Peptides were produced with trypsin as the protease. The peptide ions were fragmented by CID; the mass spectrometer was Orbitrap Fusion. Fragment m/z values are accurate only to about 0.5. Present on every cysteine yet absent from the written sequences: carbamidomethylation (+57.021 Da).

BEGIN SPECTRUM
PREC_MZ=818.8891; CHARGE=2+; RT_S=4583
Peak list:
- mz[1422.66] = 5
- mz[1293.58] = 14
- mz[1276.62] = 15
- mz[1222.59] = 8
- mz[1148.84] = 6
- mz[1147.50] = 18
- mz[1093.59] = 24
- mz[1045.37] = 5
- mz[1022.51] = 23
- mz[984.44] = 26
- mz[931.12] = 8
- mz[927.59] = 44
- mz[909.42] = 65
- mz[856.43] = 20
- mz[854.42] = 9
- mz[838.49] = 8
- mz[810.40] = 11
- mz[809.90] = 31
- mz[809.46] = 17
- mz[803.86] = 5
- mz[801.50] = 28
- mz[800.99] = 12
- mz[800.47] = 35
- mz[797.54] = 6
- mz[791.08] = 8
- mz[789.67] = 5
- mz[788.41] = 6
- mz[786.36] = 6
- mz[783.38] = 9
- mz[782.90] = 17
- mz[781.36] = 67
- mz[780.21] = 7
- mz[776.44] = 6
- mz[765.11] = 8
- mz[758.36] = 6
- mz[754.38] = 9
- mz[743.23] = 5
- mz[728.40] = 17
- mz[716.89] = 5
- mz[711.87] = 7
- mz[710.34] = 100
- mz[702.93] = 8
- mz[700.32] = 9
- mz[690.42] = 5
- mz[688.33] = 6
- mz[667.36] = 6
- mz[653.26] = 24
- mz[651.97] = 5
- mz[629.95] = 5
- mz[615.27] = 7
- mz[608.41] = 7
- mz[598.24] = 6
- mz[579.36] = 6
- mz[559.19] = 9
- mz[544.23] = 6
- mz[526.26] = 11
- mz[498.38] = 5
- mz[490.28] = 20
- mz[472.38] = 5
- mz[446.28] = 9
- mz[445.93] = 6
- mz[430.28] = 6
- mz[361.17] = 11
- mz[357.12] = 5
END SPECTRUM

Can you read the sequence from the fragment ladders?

The precursor sits at m/z 818.8891 with charge 2+, so the neutral mass is 1635.764 Da.

y series from the C-terminal end, starting value H2O + H+ (19.018):
y ion 361.17: +342.15 = a gap consistent with R + W
y ion 490.28: +129.11 = E
y ion 653.26: +162.98 = Y
y ion 710.34: +57.08 = G
y ion 781.36: +71.02 = A
y ion 909.42: +128.06 = K/Q
y ion 1022.51: +113.09 = L/I
y ion 1093.59: +71.08 = A
y ion 1222.59: +129.00 = E
y ion 1293.58: +70.99 = A
y ion 1422.66: +129.08 = E
Delta mass, final y ion to intact peptide (MH+): 214.11 = a gap consistent with D + V, or L/I + T

Take a proton (1.007) as the start and read the b series from the N-terminus:
b ion 544.23: +543.22 = an unread stretch
b ion 615.27: +71.04 = A
b ion 728.40: +113.13 = L/I
b ion 856.43: +128.03 = K/Q
b ion 927.59: +71.16 = A
b ion 984.44: +56.85 = G
b ion 1147.50: +163.06 = Y
b ion 1276.62: +129.12 = E
Taking water and the last b ion from MH+ leaves 342.14 = a gap consistent with R + W

Together the steps give (214.11 Da)EAEAL(K/Q)AGYE(342.15 Da), with each open stretch written as its mass. L is written for L/I.

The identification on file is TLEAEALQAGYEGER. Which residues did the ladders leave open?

The gap of 214.11 is TL, calculated 214.132.
The gap of 342.15 is GER, calculated 342.165.
Its calculated mass is 1635.774 Da, and the precursor gives 1635.764.

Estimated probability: 99%
Explained peaks: 361.17 -> y(3); 490.28 -> y(4); 653.26 -> y(5); 710.34 -> y(6); 781.36 -> y(7); 909.42 -> y(8); 1022.51 -> y(9); 1093.59 -> y(10); 1222.59 -> y(11); 1293.58 -> y(12); 1422.66 -> y(13); 711.87 -> y(13)^2; 544.23 -> b(5); 615.27 -> b(6); 728.40 -> b(7); 856.43 -> b(8); 927.59 -> b(9); 984.44 -> b(10); 1147.50 -> b(11); 1276.62 -> b(12); 472.38 -> y(4)-H2O; 446.28 -> y(8)-H2O^2; 526.26 -> b(5)-H2O; 598.24 -> b(6)-NH3; 838.49 -> b(8)-H2O; 809.90 -> precursor-H2O^2